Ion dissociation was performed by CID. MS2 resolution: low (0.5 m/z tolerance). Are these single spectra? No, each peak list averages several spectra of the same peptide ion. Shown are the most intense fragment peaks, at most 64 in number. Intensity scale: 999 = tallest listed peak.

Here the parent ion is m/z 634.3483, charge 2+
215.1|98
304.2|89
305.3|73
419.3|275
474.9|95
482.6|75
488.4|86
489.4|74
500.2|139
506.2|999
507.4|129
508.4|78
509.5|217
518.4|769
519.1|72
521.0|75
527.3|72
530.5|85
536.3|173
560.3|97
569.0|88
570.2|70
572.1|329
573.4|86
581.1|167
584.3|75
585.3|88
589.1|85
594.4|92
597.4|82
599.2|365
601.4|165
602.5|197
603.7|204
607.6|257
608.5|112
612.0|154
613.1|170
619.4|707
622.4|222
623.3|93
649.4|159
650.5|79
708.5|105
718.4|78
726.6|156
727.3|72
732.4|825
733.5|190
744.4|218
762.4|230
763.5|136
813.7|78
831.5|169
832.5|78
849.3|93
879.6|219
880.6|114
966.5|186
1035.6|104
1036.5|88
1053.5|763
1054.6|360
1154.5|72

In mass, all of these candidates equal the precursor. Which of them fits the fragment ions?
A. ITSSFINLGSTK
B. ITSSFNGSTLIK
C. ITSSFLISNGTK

C (ITSSFLISNGTK).

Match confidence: almost certain, 99%
Peak annotations:
ion	m/z
b2	215.1
y4	419.3
y5	506.2
y5 iso1	507.4
b5-18 or y10-18(2+)	518.4
y10(2+)	527.3
b5	536.3
y6-18	601.4
y6	619.4
b6	649.4
b6 iso1	650.5
y7	732.4
y7 iso1	733.5
b7-18	744.4
b7	762.4
b7 iso1	763.5
b8-18	831.5
b8-18 iso1	832.5
b8	849.3
y8	879.6
y8 iso1	880.6
y9	966.5
y10-18	1035.6
y10	1053.5
y10 iso1	1054.6
y11	1154.5